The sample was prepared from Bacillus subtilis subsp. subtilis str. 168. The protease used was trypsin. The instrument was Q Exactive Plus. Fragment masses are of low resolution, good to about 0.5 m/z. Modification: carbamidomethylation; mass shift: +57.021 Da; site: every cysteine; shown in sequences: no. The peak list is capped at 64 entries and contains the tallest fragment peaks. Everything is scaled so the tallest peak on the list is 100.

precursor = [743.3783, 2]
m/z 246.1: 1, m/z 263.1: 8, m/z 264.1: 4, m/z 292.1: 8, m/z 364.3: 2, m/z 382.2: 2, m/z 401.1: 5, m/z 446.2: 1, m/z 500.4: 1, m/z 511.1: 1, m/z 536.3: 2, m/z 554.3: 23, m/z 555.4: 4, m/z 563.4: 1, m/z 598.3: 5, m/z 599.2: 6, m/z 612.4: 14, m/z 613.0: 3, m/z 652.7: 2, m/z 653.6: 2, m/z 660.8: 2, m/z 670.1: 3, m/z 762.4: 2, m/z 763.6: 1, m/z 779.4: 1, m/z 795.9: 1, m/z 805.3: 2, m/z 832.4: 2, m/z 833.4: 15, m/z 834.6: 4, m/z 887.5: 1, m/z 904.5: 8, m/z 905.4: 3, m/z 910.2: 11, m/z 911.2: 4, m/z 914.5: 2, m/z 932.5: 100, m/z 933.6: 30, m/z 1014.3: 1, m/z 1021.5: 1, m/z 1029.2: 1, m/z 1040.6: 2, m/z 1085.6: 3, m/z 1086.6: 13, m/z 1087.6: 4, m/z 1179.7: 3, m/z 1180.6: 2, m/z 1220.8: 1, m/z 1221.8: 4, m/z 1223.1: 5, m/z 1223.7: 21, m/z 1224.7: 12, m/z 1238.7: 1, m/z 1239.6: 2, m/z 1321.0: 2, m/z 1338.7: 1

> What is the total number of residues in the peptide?
Its length is 13 residues.

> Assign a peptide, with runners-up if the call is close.
- REDVVYAVPGHPF | 0.99

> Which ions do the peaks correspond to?
b8 at 932.5 | b8 iso1 at 933.6 | y5 at 554.3 | b11 at 1223.7 | b7 at 833.4 | b11²⁺ at 612.4 | b10 at 1086.6 | b11 iso1 at 1224.7 | a8 at 904.5 | y2 at 263.1 | b3 at 401.1 | b7 iso1 at 834.6 | y5 iso1 at 555.4 | b10 iso1 at 1087.6 | y10 at 1085.6 | y5-H2O at 536.3 | b12²⁺ at 660.8 | a7 at 805.3 | b8-H2O at 914.5 | b6 at 762.4 | b6 iso1 at 763.6